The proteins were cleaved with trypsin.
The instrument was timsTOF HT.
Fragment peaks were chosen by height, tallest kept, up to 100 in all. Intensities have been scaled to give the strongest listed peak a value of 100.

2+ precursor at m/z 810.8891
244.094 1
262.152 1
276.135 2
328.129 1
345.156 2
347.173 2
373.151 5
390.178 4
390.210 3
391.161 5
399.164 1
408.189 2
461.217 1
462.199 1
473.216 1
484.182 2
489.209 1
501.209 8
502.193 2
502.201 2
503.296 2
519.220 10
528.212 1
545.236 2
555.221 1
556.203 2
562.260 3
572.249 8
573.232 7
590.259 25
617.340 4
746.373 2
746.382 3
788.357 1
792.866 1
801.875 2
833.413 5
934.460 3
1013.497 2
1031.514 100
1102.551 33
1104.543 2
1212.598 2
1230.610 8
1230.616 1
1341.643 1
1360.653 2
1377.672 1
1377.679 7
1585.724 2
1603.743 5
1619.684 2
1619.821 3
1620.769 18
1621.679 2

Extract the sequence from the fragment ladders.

Precursor m/z 810.8891, charge 2+, neutral mass 1619.764 Da.

y ladder, read from the C-terminal end, beginning with water plus a proton (19.018):
y2 262.152: +243.134 = a gap consistent with D + K, or R + S
y3 390.210: +128.058 = Q
y4 503.296: +113.086 = L/I
y5 617.340: +114.044 = N
y6 746.382: +129.042 = E
y7 833.413: +87.031 = S
y8 934.460: +101.047 = T
y9 1031.514: +97.054 = P
y10 1102.551: +71.037 = A
y11 1230.610: +128.059 = Q
y12 1377.672: +147.062 = F
Taking the last y ion from MH+ leaves 243.10 = a gap consistent with D + Q, or E + N, or G + W

We read the b series from the N-terminus, starting from a proton (1.007):
b2 244.094: +243.087 = a gap consistent with D + Q, or E + N, or G + W
b3 391.161: +147.067 = F
b4 519.220: +128.059 = Q
b5 590.259: +71.039 = A
b7 788.357: +198.098 = a gap consistent with P + T

So far the sequence reads <243.087>FQAPTSENLQ<243.134>, with masses in place of the unread parts. Mass does not tell L from I, so L stands for either.

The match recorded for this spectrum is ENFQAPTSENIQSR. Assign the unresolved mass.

EN weighs 243.086, for the gap of 243.087.
SR weighs 243.133, for the gap of 243.134.
Peptide mass: 1619.754 Da (calculated).

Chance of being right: 99%
Marked peaks: 244.094: b2; 262.152: y2; 276.135: internal FQ; 347.173: internal FQA; 373.151: b3-H2O; 390.178: internal NFQ; 390.210: y3; 391.161: b3; 461.217: internal NFQA; 501.209: b4-H2O; 502.193: b4-NH3; 503.296: y4; 519.220: b4; 562.260: a5; 572.249: b5-H2O; 573.232: b5-NH3; 590.259: b5; 617.340: y5; 746.373: y13 2+; 746.382: y6; 788.357: b7; 801.875: precursor-H2O 2+; 833.413: y7; 934.460: y8; 1013.497: y9-H2O; 1031.514: y9; 1102.551: y10; 1212.598: y11-H2O; 1230.610: y11; 1360.653: y12-NH3; 1377.672: y12; 1620.769: precursor